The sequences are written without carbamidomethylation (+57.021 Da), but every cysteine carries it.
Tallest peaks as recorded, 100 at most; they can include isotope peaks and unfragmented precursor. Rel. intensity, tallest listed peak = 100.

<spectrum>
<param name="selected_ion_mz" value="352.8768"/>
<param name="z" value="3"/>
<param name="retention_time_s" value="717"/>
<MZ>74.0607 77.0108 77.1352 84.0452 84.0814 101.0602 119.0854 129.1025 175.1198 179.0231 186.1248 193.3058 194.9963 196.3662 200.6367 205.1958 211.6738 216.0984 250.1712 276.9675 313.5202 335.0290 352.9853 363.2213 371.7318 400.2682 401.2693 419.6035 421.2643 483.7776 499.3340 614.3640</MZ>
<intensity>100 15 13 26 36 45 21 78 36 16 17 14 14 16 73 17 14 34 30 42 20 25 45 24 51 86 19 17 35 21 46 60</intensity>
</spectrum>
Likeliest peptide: TNVKDVPKR (confidence 0.99)
Mods: none
Monoisotopic mass: 1055.6087 Da
Explained intensity: 57%
Bond coverage: 6 of 8
Protein match: Alanine--tRNA ligase (alaS, A0ABN3ZBS1)
Position in protein: 725-733
Observed mass: 1055.609 Da
Fragment matches: 74.0607 = a1; 84.0814 = Imm-K-NH3; 175.1198 = y1; 200.6367 = y3(2+); 216.0984 = b2; 250.1712 = y4(2+); 363.2213 = y6-NH3(2+); 371.7318 = y6(2+); 400.2682 = y3; 401.2693 = y3 isotope; 421.2643 = y7(2+); 499.3340 = y4; 614.3640 = y5

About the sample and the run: The sample analysed here came from Bacillus atrophaeus ATCC 9372. Experimental condition: strain: ATCC 9372; material: spores; extract: SDS-PAGE single band, trypsin digest. Peptides were generated by digestion with trypsin. Which instrument? Q Exactive HF.